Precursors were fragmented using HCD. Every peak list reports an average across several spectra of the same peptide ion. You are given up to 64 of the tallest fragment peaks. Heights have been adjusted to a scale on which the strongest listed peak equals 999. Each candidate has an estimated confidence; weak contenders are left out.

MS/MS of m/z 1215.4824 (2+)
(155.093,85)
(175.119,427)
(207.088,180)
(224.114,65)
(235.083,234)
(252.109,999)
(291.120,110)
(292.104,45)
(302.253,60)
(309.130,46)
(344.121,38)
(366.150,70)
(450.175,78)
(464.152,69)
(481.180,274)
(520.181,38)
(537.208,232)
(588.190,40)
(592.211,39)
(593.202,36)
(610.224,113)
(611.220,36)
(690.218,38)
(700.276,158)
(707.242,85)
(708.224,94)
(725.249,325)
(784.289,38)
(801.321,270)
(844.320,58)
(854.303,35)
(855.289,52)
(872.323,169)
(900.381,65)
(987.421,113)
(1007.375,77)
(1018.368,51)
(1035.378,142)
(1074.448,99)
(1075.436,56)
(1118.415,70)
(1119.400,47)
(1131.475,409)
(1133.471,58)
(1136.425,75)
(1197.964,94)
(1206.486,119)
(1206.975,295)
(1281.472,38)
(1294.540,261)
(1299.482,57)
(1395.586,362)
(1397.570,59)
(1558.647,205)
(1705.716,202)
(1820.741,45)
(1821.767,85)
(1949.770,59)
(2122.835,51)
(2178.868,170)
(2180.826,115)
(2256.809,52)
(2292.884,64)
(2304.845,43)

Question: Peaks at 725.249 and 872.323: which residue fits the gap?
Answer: It works out to 147.074, which fits phenylalanine (F) (residue mass 147.068).

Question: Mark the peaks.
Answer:
175.119,y1
450.175,y3
537.208,y4
700.276,y5
801.321,y6
900.381,y7
987.421,y8
1074.448,y9
1131.475,y10
1294.540,y11
1395.586,y12
1558.647,y13
1705.716,y14
1820.741,y15
1949.770,y16
2178.868,y19
2292.884,y20
252.109,b2
309.130,b3
366.150,b4
481.180,b5
610.224,b6
725.249,b7
872.323,b8
1035.378,b9
1136.425,b10
1299.482,b11
520.181,y4-NH3
784.289,y6-NH3
235.083,b2-NH3
291.120,b3-H2O
292.104,b3-NH3
464.152,b5-NH3
592.211,b6-H2O
593.202,b6-NH3
707.242,b7-H2O
708.224,b7-NH3
854.303,b8-H2O
855.289,b8-NH3
1118.415,b10-H2O
1119.400,b10-NH3
1281.472,b11-H2O
2122.835,b19-H2O
224.114,a2
844.320,a8
1007.375,a9
1206.486,parent-H2O++
1206.975,parent-NH3++
344.121,int(NGGD)
611.220,b6 isotope
1075.436,y9 isotope
1821.767,y15 isotope

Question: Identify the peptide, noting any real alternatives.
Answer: HNGGDEDFYTYGSSVTYSC(+57.02)DR
Probability correct: 99%